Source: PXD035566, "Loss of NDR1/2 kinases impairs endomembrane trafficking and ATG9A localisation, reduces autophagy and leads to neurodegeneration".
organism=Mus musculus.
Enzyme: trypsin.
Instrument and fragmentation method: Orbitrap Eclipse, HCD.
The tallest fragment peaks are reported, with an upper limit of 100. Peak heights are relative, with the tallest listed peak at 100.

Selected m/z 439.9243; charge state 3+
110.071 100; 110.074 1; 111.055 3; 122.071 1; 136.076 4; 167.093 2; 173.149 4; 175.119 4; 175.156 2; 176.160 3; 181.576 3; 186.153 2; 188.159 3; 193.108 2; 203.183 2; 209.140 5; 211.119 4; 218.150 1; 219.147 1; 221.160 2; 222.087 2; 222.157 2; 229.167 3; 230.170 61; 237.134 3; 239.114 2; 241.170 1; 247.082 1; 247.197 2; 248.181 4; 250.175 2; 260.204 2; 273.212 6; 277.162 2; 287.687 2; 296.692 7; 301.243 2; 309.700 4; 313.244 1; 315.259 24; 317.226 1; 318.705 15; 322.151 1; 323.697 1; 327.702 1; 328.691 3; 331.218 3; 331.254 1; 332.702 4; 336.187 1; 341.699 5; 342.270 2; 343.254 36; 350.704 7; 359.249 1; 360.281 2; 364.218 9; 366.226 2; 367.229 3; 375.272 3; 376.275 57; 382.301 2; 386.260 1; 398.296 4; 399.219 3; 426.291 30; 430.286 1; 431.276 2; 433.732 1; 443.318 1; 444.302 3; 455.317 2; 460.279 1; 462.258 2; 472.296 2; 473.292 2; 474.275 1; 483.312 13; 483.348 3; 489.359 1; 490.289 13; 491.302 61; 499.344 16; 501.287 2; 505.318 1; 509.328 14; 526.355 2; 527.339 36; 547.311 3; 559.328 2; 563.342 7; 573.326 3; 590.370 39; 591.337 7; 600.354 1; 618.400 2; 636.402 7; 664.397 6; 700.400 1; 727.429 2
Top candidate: (tmt)-LM(ox)THVDK(tmt) (confidence 0.99)
Molecular formula: C52[13C]8H102N12[15N]2O16S
Calculated monoisotopic mass: 1316.7528 Da
Error: -1.3 ppm
Explained intensity: 68%
Source protein: AP-3 complex subunit delta-1 (Ap3d1, O54774)
Measured neutral mass: 1316.751 Da
Fragment ions:
y1 376.28
y2 491.30
y3 590.37
y4 727.43
y4^2 364.22
b1 343.25
b2 490.29
b3 591.34
y1-17 359.25
y2-18 473.29
y2-17 474.28
b2-64 426.29
b3-64 527.34
b3-18 573.33
b4-64 664.40
a1 315.26
a3 563.34
int HV-28 209.14
int TH-28 211.12
int HV 237.13
int TH 239.11
imm(H) 110.07
whole tag 230.17